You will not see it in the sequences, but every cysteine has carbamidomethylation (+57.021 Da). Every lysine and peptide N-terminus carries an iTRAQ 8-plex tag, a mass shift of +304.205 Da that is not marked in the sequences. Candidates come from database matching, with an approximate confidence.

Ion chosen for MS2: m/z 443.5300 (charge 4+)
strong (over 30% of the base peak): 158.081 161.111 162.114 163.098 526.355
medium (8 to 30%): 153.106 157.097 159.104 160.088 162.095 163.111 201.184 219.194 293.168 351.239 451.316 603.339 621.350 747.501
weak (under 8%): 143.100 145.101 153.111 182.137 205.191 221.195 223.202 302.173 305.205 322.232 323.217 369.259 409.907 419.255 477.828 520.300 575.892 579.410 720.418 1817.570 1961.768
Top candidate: NTTVPAKK (0.99)
Formula: C58[13C]21H139N20[15N]3O21
Theoretical neutral mass: 1770.1131 Da
Precursor mass error: -12.5 ppm
Backbone bonds with an ion: 6 of 7
Precursor neutral mass: 1770.091 Da
Stretches of unproven order: A6-K7
Assigned peaks:
526.36	y4++
603.34	b3-H2O
351.24	y4+++
621.35	b3
451.32	y1
302.17	internal-TTV
477.83	y3++
720.42	b4
419.26	b1
575.89	y5++
520.30	b2

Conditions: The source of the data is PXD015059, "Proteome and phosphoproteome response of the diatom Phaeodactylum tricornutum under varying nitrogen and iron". Sample organism: Phaeodactylum tricornutum. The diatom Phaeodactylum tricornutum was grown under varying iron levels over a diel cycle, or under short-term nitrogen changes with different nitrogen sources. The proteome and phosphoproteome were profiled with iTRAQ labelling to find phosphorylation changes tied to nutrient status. Recorded for this sample: material: cells; fraction: fraction 3. Acquisition was done on LTQ Orbitrap Velos.